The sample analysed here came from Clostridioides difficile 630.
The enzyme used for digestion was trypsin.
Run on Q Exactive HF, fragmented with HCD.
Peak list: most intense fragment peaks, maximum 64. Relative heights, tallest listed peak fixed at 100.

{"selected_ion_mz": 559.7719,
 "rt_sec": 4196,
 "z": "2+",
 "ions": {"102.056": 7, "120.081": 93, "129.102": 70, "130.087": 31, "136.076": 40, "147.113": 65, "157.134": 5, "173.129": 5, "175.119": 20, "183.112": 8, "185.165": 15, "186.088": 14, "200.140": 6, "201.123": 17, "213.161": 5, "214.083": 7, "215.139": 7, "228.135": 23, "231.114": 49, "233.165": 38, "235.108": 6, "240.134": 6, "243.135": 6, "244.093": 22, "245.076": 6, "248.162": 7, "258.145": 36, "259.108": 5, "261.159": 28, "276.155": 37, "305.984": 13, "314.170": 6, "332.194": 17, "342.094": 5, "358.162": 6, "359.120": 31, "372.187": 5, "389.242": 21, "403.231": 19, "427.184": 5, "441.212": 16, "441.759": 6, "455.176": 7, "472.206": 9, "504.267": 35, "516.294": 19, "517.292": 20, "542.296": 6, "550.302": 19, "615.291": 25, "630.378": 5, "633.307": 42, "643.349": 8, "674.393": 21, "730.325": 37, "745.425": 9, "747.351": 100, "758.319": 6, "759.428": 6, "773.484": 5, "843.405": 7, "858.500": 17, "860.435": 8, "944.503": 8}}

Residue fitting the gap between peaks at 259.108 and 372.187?
The difference is 113.079, which corresponds to leucine or isoleucine (L/I), residue mass 113.084.

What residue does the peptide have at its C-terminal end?
Lysine, i.e. K.

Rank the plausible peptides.
1. (pyro)-QFLNEDIEK, probability 99%

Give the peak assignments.
102.06 is imm E; 120.08 is imm F; 129.10 is y1-18; 130.09 is y1-17; 147.11 is y1; 200.14 is internal LN-28; 215.14 is internal IE-28; 228.14 is internal LN; 231.11 is a2; 233.17 is internal FL-28; 243.14 is internal IE; 244.09 is internal NE; 245.08 is internal ED; 258.15 is y2-18; 259.11 is b2; 261.16 is internal FL; 276.16 is y2; 358.16 is internal EDI; 359.12 is internal NED; 372.19 is b3; 389.24 is y3; 472.21 is internal LNED; 504.27 is y4; 615.29 is y5-18; 633.31 is y5; 730.33 is y6-17; 747.35 is y6; 860.44 is y7